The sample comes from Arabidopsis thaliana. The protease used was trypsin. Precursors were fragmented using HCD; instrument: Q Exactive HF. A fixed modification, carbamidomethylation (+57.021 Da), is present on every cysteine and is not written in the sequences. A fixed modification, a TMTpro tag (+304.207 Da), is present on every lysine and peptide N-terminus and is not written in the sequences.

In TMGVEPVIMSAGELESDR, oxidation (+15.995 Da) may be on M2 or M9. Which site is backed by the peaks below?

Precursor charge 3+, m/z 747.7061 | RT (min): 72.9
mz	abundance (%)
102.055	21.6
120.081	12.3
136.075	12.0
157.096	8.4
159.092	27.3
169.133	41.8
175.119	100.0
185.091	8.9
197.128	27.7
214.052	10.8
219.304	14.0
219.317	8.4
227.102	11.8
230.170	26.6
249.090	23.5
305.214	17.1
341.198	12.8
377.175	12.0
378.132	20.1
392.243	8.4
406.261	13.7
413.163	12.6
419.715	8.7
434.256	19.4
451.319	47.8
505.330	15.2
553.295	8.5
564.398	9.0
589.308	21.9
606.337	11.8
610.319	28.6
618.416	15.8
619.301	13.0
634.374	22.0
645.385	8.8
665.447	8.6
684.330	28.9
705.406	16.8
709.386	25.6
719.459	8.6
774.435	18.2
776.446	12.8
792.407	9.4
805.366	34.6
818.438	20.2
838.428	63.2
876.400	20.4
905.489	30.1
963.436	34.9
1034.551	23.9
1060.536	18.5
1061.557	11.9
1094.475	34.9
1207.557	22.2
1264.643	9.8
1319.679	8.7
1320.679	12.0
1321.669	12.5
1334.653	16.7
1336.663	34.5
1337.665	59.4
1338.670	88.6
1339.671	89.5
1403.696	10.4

b3 at 610.319, b5 at 838.428 and y10 at 1094.475: consistent with M2, not with M9. The modification is on M2: TM[Oxidation]GVEPVIMSAGELESDR.

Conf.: 0.99
Peak assignments: y1 (175.119), b5 (838.428), y10 (1094.475), y9 (963.436), y7 (805.366), b3 (610.319), b4 (709.386), b7 (1034.551), y11 (1207.557), imm. E (102.055), y8 (876.400), b5-CH4SO (774.435), cleaved tag (305.214), b1 (406.261), y5 (619.301), y3 (377.175), y13 (1403.696), b4-CH4SO (645.385), b2 (553.295)